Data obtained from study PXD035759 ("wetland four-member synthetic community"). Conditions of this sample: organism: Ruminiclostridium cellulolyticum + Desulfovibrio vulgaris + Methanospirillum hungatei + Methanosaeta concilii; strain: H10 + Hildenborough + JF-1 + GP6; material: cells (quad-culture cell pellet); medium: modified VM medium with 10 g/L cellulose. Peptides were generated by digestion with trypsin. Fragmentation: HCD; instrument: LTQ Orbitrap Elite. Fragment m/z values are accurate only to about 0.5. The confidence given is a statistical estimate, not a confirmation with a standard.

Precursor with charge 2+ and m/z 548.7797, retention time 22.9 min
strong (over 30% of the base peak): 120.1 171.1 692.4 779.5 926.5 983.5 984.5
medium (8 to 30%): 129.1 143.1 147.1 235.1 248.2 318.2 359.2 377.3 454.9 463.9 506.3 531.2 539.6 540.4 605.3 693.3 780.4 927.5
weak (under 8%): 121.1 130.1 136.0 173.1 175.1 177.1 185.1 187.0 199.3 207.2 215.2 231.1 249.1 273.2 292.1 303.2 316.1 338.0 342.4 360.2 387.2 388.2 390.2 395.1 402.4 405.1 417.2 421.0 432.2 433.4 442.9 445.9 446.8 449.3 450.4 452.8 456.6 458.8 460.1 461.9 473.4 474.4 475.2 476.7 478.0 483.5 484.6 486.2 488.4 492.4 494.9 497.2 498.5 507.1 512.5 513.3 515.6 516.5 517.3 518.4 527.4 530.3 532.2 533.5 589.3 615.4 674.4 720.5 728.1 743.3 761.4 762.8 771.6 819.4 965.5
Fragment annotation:
147.1: y1 +K
248.2: y2 +T
377.3: y3 +E
506.3: y4 +E
605.3: y5 +V
692.4: y6 +S
779.5: y7 +S
926.5: y8 +F
463.9: y8^2+
983.5: y9 +G
171.1: b2 +IG
318.2: b3 +F
720.5: b7
129.1: y1-18
231.1: y2-17
359.2: y3-18
674.4: y6-18
761.4: y7-18
454.9: y8-18^2+
965.5: y9-18
387.2: b4-18
143.1: a2
539.6: prec-18^2+
120.1: immonium F
507.1: y4 isotope
693.3: y6 isotope
780.4: y7 isotope
927.5: y8 isotope
984.5: y9 isotope
Interpretation: IGFSSVEETK
Certainty: 99%
Runners-up: none in contention
Formula: C48H77N11O18
Monoisotopic mass: 1095.5448 Da
Precursor mass error: +0.0 ppm
Backbone bonds with an ion: 9 of 9
From protein: ABC transporter related (Ccel_3262, B8I0Z5)
Location: 234-243
Precursor neutral mass: 1095.545 Da
Order taken from the database: none